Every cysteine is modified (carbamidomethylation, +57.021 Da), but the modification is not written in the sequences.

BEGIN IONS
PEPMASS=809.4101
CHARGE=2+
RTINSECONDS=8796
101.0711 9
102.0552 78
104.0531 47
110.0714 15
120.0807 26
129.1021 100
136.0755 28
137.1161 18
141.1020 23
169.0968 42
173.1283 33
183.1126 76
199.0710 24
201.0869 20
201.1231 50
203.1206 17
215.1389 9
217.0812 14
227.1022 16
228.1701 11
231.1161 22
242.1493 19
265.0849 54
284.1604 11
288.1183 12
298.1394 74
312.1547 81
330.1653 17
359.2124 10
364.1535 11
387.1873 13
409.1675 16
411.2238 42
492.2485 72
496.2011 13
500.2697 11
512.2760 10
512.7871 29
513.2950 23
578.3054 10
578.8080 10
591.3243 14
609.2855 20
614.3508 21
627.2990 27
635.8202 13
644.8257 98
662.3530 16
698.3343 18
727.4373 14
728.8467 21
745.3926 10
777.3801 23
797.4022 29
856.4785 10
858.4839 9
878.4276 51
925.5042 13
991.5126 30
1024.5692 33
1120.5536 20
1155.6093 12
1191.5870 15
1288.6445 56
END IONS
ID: LSEPAELTDAVKVMD 0.99
Modified residues: none
Formula: C69H116N16O26S
Calculated monoisotopic mass: 1616.7967 Da
Mass error: +5.5 ppm
Explained intensity: 69%
Bond coverage: 11 of 14
Peak annotations: 644.8257 = y12 2+; 312.1547 = b3-H2O; 102.0552 = imm. E; 183.1126 = b2-H2O; 298.1394 = int(EPA); 492.2485 = y4; 1288.6445 = y12; 265.0849 = y2; 878.4276 = y8; 201.1231 = b2; 104.0531 = imm. M; 169.0968 = int(PA); 411.2238 = int(PAEL); 173.1283 = a2; 991.5126 = y9; 627.2990 = b6; 199.0710 = int(SE-H2O); 777.3801 = y7; 141.1020 = int(PA-CO); 231.1161 = int(VM); 201.0869 = int(AE); 609.2855 = b6-H2O; 1120.5536 = y10; 203.1206 = int(VM-CO); 330.1653 = b3; 662.3530 = y6; 227.1022 = int(EP); 1191.5870 = y11; 217.0812 = int(SE); 635.8202 = y12-H2O 2+; 387.1873 = int(TDAV); 288.1183 = int(TDA); 228.1701 = int(VK); 364.1535 = y3; 359.2124 = int(KVM); 215.1389 = int(LT)

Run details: Sampled organism(s): Homo sapiens. Experimental condition: material: prostate tissue (FFPE radical prostatectomy); extract: whole cell protein extract, SAX fractionated; method: Super-SILAC spike-in reference, Q Exactive. Fragmentation technique: HCD.